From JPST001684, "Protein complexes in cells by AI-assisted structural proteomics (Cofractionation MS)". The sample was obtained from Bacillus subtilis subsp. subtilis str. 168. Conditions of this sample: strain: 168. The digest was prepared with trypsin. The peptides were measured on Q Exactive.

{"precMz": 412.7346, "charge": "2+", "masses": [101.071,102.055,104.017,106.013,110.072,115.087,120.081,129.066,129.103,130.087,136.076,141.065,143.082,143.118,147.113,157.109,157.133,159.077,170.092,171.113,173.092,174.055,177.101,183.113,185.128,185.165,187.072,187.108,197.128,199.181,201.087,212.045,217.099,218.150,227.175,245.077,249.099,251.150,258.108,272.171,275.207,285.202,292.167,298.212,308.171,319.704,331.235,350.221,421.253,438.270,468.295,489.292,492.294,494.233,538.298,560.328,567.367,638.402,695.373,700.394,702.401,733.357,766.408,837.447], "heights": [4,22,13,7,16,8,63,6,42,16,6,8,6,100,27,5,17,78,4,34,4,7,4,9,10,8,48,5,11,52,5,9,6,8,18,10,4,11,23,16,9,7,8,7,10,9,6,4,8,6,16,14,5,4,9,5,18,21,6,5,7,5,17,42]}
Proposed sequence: DAAVHLAK
Probability correct: 99%
Modifications: none
Precursor error: -0.7 ppm
Intensity explained: 35%
Protein: Universal stress protein YxiE (yxiE, P42297)
Location: 20-27
Species: Bacillus subtilis
Observed mass: 823.455 Da
Peptide ends: one end was not made by the enzyme
Peak assignments:
110.072  imm H
129.103  y1-H2O
130.087  y1-NH3
147.113  y1
159.077  a2
187.072  b2
218.150  y2
258.108  b3
308.171  internal-AVH
319.704  y6 2+
331.235  y3
350.221  internal-VHL
468.295  y4
494.233  b5
567.367  y5
638.402  y6